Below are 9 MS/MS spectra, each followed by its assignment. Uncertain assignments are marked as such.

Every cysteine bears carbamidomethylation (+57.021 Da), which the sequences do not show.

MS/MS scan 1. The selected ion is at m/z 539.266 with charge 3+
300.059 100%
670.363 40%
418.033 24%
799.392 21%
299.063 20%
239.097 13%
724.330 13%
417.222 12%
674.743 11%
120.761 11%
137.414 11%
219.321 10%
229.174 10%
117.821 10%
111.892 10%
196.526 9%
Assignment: RIVEGEDM(ox)PGVQNR
P(correct): 0.60
Observed mass: 1614.776 Da
Matched peaks:
| m/z | ion |
|---|---|
| 417.222 | y3 |
| 670.363 | y6 |
| 799.392 | b7 |

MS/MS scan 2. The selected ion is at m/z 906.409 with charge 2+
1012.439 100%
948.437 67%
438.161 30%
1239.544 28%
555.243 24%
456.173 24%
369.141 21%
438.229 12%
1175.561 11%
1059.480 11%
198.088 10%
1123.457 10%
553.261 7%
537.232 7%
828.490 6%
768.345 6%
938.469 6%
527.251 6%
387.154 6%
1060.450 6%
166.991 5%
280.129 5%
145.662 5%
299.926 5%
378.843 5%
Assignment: EEQSVVQPM(ox)SQDYGAK
P(correct): 0.90
Calculated monoisotopic mass: 1810.8043 Da
Backbone bonds with an ion: 6 of 15
Taxon: Verticillium dahliae
Observed mass: 1810.803 Da
Residues whose order the peaks leave open: E1-Q3, S4-V5, V6-Q7, P8-M9, S10-Q11, Y13-K16
Matched peaks:
| m/z | ion |
|---|---|
| 369.141 | b3-18 |
| 387.154 | b3 |
| 438.229 | y4 |
| 456.173 | b4-18 |
| 553.261 | y5 |
| 555.243 | b5-18 |
| 768.345 | y7 |
| 948.437 | y9-64 |
| 1012.439 | y9 |
| 1123.457 | y10-17 |
| 1175.561 | y11-64 |
| 1239.544 | y11 |

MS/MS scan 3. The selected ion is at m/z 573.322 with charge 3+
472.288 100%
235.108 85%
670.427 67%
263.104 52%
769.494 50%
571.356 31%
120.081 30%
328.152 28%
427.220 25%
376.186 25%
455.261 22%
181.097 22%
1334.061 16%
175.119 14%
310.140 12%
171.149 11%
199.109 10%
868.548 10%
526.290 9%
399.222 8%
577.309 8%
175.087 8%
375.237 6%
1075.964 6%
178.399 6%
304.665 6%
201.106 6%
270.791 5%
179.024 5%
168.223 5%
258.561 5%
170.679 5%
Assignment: DFLFPTEVVVVPTVR
P(correct): 0.99
Calculated monoisotopic mass: 1716.9451 Da
Backbone bonds with an ion: 9 of 14
Observed mass: 1716.944 Da
Residues whose order the peaks leave open: D1-F2, F4-E7, T13-V14
Matched peaks:
| m/z | ion |
|---|---|
| 120.081 | F immonium |
| 175.119 | y1 |
| 181.097 | int(PT-18) |
| 199.109 | int(PT) |
| 235.108 | a2 |
| 263.104 | b2 |
| 310.140 | int(PTE-18) |
| 328.152 | int(PTE) |
| 375.237 | y3 |
| 376.186 | b3 |
| 427.220 | int(PTEV) |
| 455.261 | y4-17 |
| 472.288 | y4 |
| 526.290 | int(PTEVV) |
| 571.356 | y5 |
| 670.427 | y6 |
| 769.494 | y7 |
| 868.548 | y8 |

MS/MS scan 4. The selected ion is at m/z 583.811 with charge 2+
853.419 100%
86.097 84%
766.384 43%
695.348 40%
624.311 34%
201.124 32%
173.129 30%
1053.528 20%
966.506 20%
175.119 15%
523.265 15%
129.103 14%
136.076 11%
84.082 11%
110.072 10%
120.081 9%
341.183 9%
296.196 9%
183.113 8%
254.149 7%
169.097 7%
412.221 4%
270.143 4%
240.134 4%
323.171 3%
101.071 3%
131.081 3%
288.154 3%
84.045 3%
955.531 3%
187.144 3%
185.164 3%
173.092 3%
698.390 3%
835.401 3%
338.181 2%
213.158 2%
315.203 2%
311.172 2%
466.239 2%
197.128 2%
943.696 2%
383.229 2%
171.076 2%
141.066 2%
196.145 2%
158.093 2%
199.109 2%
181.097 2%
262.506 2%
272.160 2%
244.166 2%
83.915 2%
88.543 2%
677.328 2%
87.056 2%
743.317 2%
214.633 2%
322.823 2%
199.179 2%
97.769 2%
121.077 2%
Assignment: ISISAATGQYR
P(correct): 0.99
Calculated monoisotopic mass: 1165.6091 Da
Backbone bonds with an ion: 10 of 10
Observed mass: 1165.607 Da
Residues whose order the peaks leave open: none
Matched peaks:
| m/z | ion |
|---|---|
| 84.045 | Q-17 immonium |
| 86.097 | L/I immonium |
| 101.071 | Q immonium |
| 136.076 | Y immonium |
| 158.093 | y1-17 |
| 173.092 | int(AT) |
| 173.129 | a2 |
| 175.119 | y1 |
| 183.113 | b2-18 |
| 201.124 | b2 |
| 254.149 | int(ISA-18) |
| 270.143 | int(SIS-18) |
| 272.160 | int(ISA) |
| 288.154 | int(SIS) |
| 296.196 | b3-18 |
| 338.181 | y2 |
| 383.229 | b4-18 |
| 466.239 | y3 |
| 523.265 | y4 |
| 624.311 | y5 |
| 677.328 | y6-18 |
| 695.348 | y6 |
| 766.384 | y7 |
| 835.401 | y8-18 |
| 853.419 | y8 |
| 966.506 | y9 |
| 1053.528 | y10 |

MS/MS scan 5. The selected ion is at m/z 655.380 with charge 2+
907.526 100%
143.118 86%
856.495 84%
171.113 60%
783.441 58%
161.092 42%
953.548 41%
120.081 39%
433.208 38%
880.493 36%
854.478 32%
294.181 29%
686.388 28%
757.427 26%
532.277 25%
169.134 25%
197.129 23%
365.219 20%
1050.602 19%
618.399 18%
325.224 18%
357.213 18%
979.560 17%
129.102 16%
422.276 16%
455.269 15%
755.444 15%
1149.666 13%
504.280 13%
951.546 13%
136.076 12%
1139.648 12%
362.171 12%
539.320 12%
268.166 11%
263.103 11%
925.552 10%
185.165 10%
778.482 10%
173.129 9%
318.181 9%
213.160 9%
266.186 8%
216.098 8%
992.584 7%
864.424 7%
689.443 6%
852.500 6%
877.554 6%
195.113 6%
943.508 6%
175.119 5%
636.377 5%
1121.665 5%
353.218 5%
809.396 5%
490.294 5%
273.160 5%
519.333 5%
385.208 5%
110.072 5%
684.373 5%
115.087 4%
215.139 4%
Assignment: AVFDVKPVPPVAA
P(correct): 0.99
Calculated monoisotopic mass: 1308.7442 Da
Backbone bonds with an ion: 9 of 12
Taxon: Verticillium dahliae
Observed mass: 1308.745 Da
Residues whose order the peaks leave open: A1-V2, K6-P7
Matched peaks:
| m/z | ion |
|---|---|
| 120.081 | F immonium |
| 143.118 | a2 |
| 161.092 | y2 |
| 169.134 | int(PV-28) |
| 171.113 | b2 |
| 195.113 | int(PP) |
| 197.129 | int(PV) |
| 263.103 | int(FD) |
| 268.166 | int(PVA) |
| 294.181 | int(PVP) |
| 318.181 | b3 |
| 325.224 | int(VKP) |
| 357.213 | y4 |
| 362.171 | int(VFD) |
| 365.219 | int(PPVA) |
| 422.276 | int(KPVP) |
| 433.208 | b4 |
| 504.280 | a5 |
| 532.277 | b5 |
| 757.427 | b7 |
| 778.482 | y8 |
| 856.495 | b8 |
| 877.554 | y9 |
| 925.552 | a9 |
| 953.548 | b9 |
| 992.584 | y10 |
| 1050.602 | b10 |
| 1139.648 | y11 |
| 1149.666 | b11 |

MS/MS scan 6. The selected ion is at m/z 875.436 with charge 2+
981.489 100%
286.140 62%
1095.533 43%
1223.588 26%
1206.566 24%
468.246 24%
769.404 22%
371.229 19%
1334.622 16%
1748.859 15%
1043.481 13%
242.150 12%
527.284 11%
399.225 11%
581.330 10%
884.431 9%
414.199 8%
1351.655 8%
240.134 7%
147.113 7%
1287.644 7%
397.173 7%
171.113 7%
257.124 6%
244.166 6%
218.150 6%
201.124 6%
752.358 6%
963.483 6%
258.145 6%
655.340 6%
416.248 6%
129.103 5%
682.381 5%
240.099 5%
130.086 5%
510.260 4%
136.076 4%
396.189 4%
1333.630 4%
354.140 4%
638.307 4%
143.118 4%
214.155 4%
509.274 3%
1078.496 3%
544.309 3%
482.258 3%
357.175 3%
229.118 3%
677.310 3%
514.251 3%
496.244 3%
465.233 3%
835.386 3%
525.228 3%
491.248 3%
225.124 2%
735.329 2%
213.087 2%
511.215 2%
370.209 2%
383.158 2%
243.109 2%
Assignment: LGDLQQNPDSTLYSAK
P(correct): 0.99
Calculated monoisotopic mass: 1748.8581 Da
Backbone bonds with an ion: 13 of 15
Observed mass: 1748.857 Da
Residues whose order the peaks leave open: L1-G2, Y13-S14
Matched peaks:
| m/z | ion |
|---|---|
| 129.103 | y1-18 |
| 130.086 | y1-17 |
| 136.076 | Y immonium |
| 143.118 | a2 |
| 147.113 | y1 |
| 171.113 | b2 |
| 201.124 | y2-17 |
| 213.087 | int(PD) |
| 214.155 | int(LQ-28) |
| 218.150 | y2 |
| 229.118 | int(DL) |
| 242.150 | int(LQ) |
| 243.109 | int(QN) |
| 257.124 | int(QQ) |
| 258.145 | a3 |
| 286.140 | b3 |
| 357.175 | int(DLQ) |
| 370.209 | int(LQQ) |
| 371.229 | a4 |
| 399.225 | b4 |
| 414.199 | int(GDLQ) |
| 465.233 | int(STLY) |
| 468.246 | y4 |
| 491.248 | y9^2 |
| 509.274 | b5-18 |
| 510.260 | b5-17 |
| 514.251 | int(PDSTL) |
| 527.284 | b5 |
| 581.330 | y5 |
| 655.340 | b6 |
| 677.310 | int(PDSTLY) |
| 682.381 | y6 |
| 752.358 | b7-17 |
| 769.404 | y7 |
| 884.431 | y8 |
| 963.483 | y9-18 |
| 981.489 | y9 |
| 1078.496 | y10-17 |
| 1095.533 | y10 |
| 1206.566 | y11-17 |
| 1223.588 | y11 |
| 1333.630 | y12-18 |
| 1334.622 | y12-17 |
| 1351.655 | y12 |

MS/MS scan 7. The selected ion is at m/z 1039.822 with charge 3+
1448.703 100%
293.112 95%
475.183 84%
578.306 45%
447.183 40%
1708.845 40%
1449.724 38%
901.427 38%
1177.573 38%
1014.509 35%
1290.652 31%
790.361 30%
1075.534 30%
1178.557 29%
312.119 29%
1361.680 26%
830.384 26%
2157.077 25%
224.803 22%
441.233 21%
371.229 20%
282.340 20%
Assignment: (pyro)-QEAYEYSDPITEFISALYIAHDFNAAR
P(correct): 0.90
Calculated monoisotopic mass: 3116.4403 Da
Backbone bonds with an ion: 10 of 26
Taxon: Verticillium dahliae
Observed mass: 3116.444 Da
Residues whose order the peaks leave open: Q1-A3, E5-I14, H21-D22, F23-R27
Matched peaks:
| m/z | ion |
|---|---|
| 293.112 | int(YE) |
| 312.119 | b3 |
| 441.233 | int(PITE) |
| 447.183 | a4 |
| 475.183 | b4 |
| 578.306 | y5 |
| 830.384 | y7 |
| 901.427 | y8 |
| 1014.509 | y9 |
| 1177.573 | y10 |
| 1290.652 | y11 |
| 1361.680 | y12 |
| 1448.703 | y13 |

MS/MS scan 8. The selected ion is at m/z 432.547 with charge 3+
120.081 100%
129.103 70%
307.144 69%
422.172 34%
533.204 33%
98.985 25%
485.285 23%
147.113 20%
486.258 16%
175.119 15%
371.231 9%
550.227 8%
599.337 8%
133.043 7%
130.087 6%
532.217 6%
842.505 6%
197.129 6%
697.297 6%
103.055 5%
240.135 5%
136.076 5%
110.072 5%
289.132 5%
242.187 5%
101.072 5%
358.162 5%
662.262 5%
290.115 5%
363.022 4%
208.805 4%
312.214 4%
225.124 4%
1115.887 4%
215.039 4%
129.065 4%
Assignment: IKELDFQDCK
P(correct): 0.98
Calculated monoisotopic mass: 1294.6227 Da
Backbone bonds with an ion: 7 of 9
Observed mass: 1294.619 Da
Residues whose order the peaks leave open: I1-K2, L4-D5
Matched peaks:
| m/z | ion |
|---|---|
| 101.072 | Q immonium |
| 120.081 | F immonium |
| 129.103 | y1-18 |
| 130.087 | y1-17 |
| 133.043 | C(cam) immonium |
| 147.113 | y1 |
| 242.187 | b2 |
| 289.132 | y2-18 |
| 290.115 | y2-17 |
| 307.144 | y2 |
| 358.162 | int(ELD) |
| 371.231 | b3 |
| 422.172 | y3 |
| 486.258 | int(KELD) |
| 532.217 | y4-18 |
| 533.204 | y4-17 |
| 550.227 | y4 |
| 599.337 | b5 |
| 697.297 | y5 |

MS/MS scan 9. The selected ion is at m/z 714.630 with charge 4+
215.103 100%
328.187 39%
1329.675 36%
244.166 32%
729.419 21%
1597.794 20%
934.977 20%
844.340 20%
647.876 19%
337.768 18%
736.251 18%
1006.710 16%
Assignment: DVLLFANTIGATVDELHFLYELHPK
P(correct): 0.60
Observed mass: 2854.491 Da
Matched peaks:
| m/z | ion |
|---|---|
| 215.103 | b2 |
| 244.166 | y2 |
| 328.187 | b3 |
| 934.977 | y16^2 |

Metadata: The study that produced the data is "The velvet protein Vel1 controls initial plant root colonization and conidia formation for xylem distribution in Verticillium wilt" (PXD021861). Sample organism: Verticillium dahliae JR2. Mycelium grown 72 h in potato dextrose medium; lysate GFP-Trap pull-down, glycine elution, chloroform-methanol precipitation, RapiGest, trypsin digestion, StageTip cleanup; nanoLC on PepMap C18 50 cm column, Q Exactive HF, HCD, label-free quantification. Digestion enzyme: trypsin. Instrument | Q Exactive HF. Note that fragments of known charge are reported as if singly charged.